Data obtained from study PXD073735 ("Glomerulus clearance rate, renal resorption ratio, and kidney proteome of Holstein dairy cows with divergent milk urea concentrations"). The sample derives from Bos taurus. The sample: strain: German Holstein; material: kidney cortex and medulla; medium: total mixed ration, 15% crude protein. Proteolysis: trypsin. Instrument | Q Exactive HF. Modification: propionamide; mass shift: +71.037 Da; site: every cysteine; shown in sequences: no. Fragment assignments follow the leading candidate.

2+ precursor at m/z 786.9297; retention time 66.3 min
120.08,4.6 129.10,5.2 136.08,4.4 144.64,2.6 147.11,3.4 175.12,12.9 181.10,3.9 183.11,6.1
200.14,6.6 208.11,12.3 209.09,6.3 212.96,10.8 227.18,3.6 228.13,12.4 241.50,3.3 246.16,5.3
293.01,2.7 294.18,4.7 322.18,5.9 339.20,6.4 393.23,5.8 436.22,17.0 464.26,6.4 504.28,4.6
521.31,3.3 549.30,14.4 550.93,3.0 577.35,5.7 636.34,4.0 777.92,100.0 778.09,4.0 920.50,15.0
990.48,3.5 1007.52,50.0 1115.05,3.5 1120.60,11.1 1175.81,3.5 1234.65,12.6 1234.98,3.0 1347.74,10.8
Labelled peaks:
* 175.12 = y1
* 322.18 = y2
* 393.23 = y3
* 464.26 = y4
* 577.35 = y5
* 920.50 = y8
* 1007.52 = y9
* 1120.60 = y10
* 1234.65 = y11
* 1347.74 = y12
* 339.20 = b3
* 208.11 = b2-18
* 209.09 = b2-17
* 436.22 = b4-17
* 549.30 = b5-17
* 636.34 = b6-17
* 777.92 = prec-18^2
* 200.14 = internal IN-28
* 228.13 = internal IN
* 120.08 = Imm-F
Interpretation: QPINISSQQLAAFR 99%
Chemical formula: C69H113N21O21
Protein: Carbonic anhydrase (CA13, G3MX64)
Position in protein: 215-228
Measured neutral mass: 1571.845 Da